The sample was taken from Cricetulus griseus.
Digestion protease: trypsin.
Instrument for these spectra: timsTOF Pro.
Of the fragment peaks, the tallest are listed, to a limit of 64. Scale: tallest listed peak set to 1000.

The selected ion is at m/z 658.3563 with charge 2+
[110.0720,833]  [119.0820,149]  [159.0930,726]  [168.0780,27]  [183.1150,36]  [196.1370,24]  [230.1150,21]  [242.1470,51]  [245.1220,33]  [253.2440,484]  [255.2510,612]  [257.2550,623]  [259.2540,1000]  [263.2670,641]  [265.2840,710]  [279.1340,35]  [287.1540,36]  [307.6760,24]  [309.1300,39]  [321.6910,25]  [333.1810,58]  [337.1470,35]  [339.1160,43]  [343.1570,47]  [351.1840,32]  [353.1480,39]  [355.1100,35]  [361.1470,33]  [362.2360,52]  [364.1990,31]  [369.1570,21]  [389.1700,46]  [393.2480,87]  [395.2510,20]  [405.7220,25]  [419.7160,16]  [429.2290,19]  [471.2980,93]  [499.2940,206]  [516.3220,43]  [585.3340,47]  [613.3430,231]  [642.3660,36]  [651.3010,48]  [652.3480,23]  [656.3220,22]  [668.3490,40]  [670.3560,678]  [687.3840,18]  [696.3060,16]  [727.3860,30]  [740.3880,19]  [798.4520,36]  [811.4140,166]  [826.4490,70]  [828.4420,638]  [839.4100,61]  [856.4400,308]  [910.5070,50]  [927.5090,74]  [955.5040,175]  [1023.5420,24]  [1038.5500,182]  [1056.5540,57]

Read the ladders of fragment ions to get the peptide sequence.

The precursor has m/z 658.3563 and charge 2+, which gives a neutral mass of 1314.698 Da.

b fragments, read from the N-terminus, starting with one proton (1.007):
b1 362.2360: +361.2287 = G with the terminal +304.21
b2 499.2940: +137.0580 = H
b3 613.3430: +114.0490 = N
b4 670.3560: +57.0130 = G
b5 856.4400: +186.0840 = W
b6 955.5040: +99.0640 = V
b7 1056.5540: +101.0500 = T
The last b ion falls 241.14 short of MH+ minus water, which corresponds to possibly L/I + Q (order not shown)

These singly charged ions give only part of the sequence: (tmtpro)-GHNGWVT[gap 241.14].

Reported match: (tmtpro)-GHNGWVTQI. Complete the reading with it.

QI accounts for the 241.14 gap (calc. 241.143).
Whole peptide: calculated 1314.701 Da, measured 1314.698.

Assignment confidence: very strong
Assignments:
* 362.2360 = b1
* 499.2940 = b2
* 613.3430 = b3
* 670.3560 = b4
* 856.4400 = b5
* 955.5040 = b6
* 1056.5540 = b7
* 652.3480 = b4-H2O
* 839.4100 = b5-NH3
* 419.7160 = b5-H2O^2+
* 1038.5500 = b7-H2O
* 471.2980 = a2
* 585.3340 = a3
* 642.3660 = a4
* 828.4420 = a5
* 927.5090 = a6
* 309.1300 = HNG internal
* 110.0720 = H immonium
* 159.0930 = W immonium